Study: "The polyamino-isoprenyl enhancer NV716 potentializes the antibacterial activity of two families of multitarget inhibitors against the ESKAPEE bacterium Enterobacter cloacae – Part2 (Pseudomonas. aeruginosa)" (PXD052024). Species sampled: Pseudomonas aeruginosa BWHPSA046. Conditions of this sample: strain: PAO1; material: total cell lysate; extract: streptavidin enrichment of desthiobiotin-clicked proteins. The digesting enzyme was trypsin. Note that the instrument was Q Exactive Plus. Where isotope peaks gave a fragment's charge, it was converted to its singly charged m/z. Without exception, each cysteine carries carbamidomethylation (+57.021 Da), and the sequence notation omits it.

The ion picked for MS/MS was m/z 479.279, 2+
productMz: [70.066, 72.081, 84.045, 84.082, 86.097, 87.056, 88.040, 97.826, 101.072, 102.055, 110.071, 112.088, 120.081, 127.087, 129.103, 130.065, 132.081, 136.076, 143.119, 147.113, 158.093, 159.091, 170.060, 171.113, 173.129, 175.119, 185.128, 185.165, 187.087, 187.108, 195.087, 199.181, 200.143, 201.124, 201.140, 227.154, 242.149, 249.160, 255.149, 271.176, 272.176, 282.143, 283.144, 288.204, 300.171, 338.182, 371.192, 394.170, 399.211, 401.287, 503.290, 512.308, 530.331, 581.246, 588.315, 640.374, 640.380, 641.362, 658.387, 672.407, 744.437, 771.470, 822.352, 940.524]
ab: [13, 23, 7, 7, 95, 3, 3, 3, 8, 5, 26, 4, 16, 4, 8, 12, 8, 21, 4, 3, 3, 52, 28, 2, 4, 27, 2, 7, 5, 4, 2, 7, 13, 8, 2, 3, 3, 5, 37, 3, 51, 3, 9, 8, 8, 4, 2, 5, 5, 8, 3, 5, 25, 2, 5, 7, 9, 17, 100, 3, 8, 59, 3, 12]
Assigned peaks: 175.119 y1 +R, 288.204 y2 +L, 401.287 y3 +I, 530.331 y4 +E, 658.387 y5 +Q, 771.470 y6 +L, 300.171 b2 +WL, 158.093 y1-NH3, 271.176 y2-NH3, 640.380 y5-H2O, 641.362 y5-NH3, 272.176 a2, 242.149 internal LQ, 371.192 internal LQE, 84.045 E-H2O immonium, 86.097 L/I immonium, 101.072 Q immonium, 102.055 E immonium, 112.088 R-NH3 immonium, 159.091 W immonium
Top candidate: WLQEILR
Match confidence: secure
Competing matches: -
Modifications: none
Chemical formula: C45H72N12O11
Calculated mass: 956.5444 Da
Matched intensity: 58%
Cleavages seen: 6 of 6
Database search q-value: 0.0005
Taxon: Pseudomonas aeruginosa
Neutral mass: 956.543 Da
Stretches of unproven order: none